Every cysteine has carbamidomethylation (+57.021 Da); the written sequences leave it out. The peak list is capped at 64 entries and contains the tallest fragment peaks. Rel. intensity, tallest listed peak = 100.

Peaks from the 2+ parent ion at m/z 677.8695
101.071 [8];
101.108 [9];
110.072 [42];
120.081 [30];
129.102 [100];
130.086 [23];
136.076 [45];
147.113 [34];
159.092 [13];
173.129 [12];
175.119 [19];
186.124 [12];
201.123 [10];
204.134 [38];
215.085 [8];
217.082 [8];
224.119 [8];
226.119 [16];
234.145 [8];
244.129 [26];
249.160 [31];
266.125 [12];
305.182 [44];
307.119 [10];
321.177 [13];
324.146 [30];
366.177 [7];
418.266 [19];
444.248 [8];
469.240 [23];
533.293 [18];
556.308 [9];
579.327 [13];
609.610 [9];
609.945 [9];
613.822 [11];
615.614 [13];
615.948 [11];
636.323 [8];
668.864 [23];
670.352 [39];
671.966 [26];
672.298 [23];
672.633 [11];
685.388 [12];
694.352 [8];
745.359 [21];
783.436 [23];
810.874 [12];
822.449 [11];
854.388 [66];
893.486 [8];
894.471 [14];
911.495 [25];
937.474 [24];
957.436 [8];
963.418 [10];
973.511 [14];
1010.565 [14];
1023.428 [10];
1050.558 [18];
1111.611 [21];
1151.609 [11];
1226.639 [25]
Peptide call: KDTVQIHDITGK (prob. 99%)
Modified residues: none | Precursor mass error: -0.6 ppm | Explained intensity: 60% | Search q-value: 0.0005 | From protein: Fibrinogen gamma chain (FGG, P02679) | Protein's organism: Homo sapiens | Precursor neutral mass: 1353.724 Da
Labelled peaks: [(129.10, "y1-H2O+"), (305.18, "y3+"), (110.07, "imm(H)"), (670.35, "y6+"), (204.13, "y2+"), (147.11, "y1+"), (244.13, "b2+"), (911.50, "y8+"), (1226.64, "y11+"), (937.47, "b8+"), (469.24, "b8++"), (783.44, "y7+"), (130.09, "y1-NH3+"), (668.86, "precursor-H2O++"), (1111.61, "y10+"), (418.27, "y4+"), (533.29, "y5+"), (1050.56, "b9+"), (226.12, "b2-H2O+"), (894.47, "y8-NH3+"), (1010.57, "y9+"), (685.39, "b6+"), (173.13, "int. TV-CO"), (186.12, "y2-H2O+"), (613.82, "y11++"), (822.45, "b7+"), (1151.61, "b10+"), (201.12, "int. TV"), (101.11, "a1+"), (556.31, "y10++"), (217.08, "int. DT"), (101.07, "imm(Q)"), (893.49, "y8-H2O+"), (444.25, "b4+"), (366.18, "int. IHD")]

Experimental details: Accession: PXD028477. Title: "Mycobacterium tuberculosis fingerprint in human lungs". Organisms in this study: Homo sapiens and Mycobacterium tuberculosis H37Rv. Sample details: material: exhaled breath condensate; extract: total protein, trypsin digest. The enzyme used for digestion was trypsin. These spectra were measured on Q Exactive HF-X.